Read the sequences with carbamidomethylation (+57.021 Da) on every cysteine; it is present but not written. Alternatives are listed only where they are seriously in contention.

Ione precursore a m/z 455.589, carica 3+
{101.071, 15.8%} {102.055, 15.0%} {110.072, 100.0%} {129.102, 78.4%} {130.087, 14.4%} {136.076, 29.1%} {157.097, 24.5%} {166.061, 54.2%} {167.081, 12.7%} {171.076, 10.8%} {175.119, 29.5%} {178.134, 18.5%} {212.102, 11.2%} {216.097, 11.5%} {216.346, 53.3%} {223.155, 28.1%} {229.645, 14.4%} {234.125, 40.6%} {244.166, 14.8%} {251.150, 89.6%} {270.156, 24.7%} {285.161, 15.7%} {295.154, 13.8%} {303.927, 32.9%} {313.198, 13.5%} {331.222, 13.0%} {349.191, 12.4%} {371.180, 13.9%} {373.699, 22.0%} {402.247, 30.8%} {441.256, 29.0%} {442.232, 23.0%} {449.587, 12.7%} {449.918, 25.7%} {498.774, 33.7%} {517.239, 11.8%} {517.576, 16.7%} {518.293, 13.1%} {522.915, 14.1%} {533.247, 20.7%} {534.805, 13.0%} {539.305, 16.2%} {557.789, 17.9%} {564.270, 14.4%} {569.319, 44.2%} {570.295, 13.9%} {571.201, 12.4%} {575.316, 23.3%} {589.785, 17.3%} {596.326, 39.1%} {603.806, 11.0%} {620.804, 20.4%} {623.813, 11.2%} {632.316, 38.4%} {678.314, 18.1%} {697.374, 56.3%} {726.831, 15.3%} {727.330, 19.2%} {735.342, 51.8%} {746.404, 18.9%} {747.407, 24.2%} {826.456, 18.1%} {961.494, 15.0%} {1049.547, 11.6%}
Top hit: RGVQQVTGHGGLR
ID confidence: secure
Modified residues: none
Chemical formula: C56H97N23O17
Calculated mass: 1363.7433 Da
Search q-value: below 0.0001
Source protein: NADH dehydrogenase [ubiquinone] 1 alpha subcomplex subunit 12 (Ndufa12, Q7TMF3)
Organism: Mus musculus
Residues the ladder does not order: R1-V3, G10-L12
Annotation:
175.119 → y1
402.247 → y4
539.305 → y5
270.156 → y5^2
596.326 → y6
697.374 → y7
349.191 → y7^2
313.198 → b3
441.256 → b4
569.319 → b5
285.161 → b5^2
826.456 → b8
449.587 → parent-H2O^3
449.918 → parent-NH3^3
101.071 → imm Q
110.072 → imm H

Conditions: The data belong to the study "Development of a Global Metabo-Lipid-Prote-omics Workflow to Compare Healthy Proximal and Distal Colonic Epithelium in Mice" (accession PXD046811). The sample is from Mus musculus. The sample: genotype: wild type; health: healthy. Proteins were cut into peptides with trypsin. Data were collected with HCD fragmentation on Q Exactive HF-X.